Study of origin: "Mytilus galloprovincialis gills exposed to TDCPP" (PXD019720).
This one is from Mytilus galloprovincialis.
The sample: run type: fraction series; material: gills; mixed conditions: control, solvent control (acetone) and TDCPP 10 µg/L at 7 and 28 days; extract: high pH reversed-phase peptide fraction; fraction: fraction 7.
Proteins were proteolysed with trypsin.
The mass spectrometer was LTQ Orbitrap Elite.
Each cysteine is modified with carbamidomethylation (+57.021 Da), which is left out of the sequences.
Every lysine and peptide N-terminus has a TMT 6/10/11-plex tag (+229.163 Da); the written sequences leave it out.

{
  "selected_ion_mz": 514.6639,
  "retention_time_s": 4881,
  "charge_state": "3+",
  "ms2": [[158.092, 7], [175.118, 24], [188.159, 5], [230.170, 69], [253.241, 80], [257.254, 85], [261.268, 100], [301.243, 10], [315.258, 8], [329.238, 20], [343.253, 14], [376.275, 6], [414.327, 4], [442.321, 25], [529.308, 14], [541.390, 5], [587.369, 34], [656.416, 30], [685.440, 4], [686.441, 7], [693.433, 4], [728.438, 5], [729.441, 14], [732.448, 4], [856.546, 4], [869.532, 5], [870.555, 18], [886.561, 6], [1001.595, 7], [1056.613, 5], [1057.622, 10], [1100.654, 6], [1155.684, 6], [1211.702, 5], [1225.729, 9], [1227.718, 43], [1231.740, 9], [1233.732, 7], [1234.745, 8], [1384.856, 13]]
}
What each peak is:
mz,ion
175.118,y1 +R
529.308,y5
886.561,y6 +K
1001.595,y7 +D
1100.654,y8 +V
329.238,b1 +V
442.321,b2 +I
541.390,b3 +V
656.416,b4 +D
158.092,y1-NH3
869.532,y6-NH3
301.243,a1
414.327,a2
685.440,internal IVDK
230.170,intact tag
Proposed peptide: VIVDKPVSAR
Est. probability: 0.99
Elemental formula: C64[13C]8H126N16[15N]2O18 | Cleavages seen: 6 of 9 | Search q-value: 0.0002 | Organism: Mytilus galloprovincialis | Measured neutral mass: 1540.970 Da | Order not fixed by the main ion series: P6-A9